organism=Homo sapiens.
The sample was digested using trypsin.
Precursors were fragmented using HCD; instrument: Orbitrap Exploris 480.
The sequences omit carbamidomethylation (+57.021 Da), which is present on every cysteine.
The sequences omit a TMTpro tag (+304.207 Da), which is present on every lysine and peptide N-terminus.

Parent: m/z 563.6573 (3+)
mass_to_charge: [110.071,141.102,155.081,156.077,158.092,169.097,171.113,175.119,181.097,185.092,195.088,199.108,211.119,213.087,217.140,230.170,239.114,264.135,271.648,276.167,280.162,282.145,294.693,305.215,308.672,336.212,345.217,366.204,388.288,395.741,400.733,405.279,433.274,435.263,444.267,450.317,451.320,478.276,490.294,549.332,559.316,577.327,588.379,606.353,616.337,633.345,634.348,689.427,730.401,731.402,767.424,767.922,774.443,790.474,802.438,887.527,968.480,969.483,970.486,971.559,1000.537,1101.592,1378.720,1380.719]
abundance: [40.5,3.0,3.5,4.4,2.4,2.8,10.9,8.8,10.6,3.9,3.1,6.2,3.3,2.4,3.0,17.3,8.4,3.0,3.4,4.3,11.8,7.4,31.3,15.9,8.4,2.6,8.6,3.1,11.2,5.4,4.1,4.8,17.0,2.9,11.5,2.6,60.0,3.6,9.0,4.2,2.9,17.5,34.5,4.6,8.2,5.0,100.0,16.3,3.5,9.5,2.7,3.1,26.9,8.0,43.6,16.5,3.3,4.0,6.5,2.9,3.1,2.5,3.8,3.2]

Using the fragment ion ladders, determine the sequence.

Precursor neutral mass is 1687.950 Da (m/z 563.6573, charge state 3+).

y-ion ladder, read starting at the C-terminus, from H2O plus a proton (19.018):
y1 451.320: +432.302 = K(+304.21)
y2 588.379: +137.059 = H
y3 689.427: +101.048 = T
y4 790.474: +101.047 = T
y5 887.527: +97.053 = P
Spacing between the final y ion and MH+: 801.43 = a gap (residues unknown)

b series, N-terminal end first, starting from the mass of a proton (1.007):
b1 433.274: +432.267 = Q with the terminal +304.21
b2 490.294: +57.020 = G
b3 577.327: +87.033 = S
b4 634.348: +57.021 = G
b5 731.402: +97.054 = P
b6 802.438: +71.036 = A
b8 1000.537: +198.099 = a gap that could be P + T
b9 1101.592: +101.055 = T
Remainder from the last b ion to MH+ minus water: 569.35 = a gap that could be H + K(+304.21)

The matched peptide is QGSGPAPTTHK, calculated mass 1687.950 Da.

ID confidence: near certain, 99%
Identified fragments: 451.320 y1, 588.379 y2, 294.693 y2++, 689.427 y3, 345.217 y3++, 790.474 y4, 395.741 y4++, 887.527 y5, 444.267 y5++, 433.274 b1, 490.294 b2, 577.327 b3, 634.348 b4, 731.402 b5, 802.438 b6, 1000.537 b8, 1101.592 b9, 336.212 y3-H2O++, 435.263 y5-H2O++, 559.316 b3-H2O, 616.337 b4-H2O, 405.279 a1, 549.332 a3, 606.353 a4, 774.443 a6, 141.102 internal PA-CO, 155.081 internal GP, 169.097 internal PA, 171.113 internal PT-CO, 181.097 internal PT-H2O, 199.108 internal PT, 211.119 internal TH-CO, 239.114 internal TH, 110.071 imm(H), 305.215 cleaved tag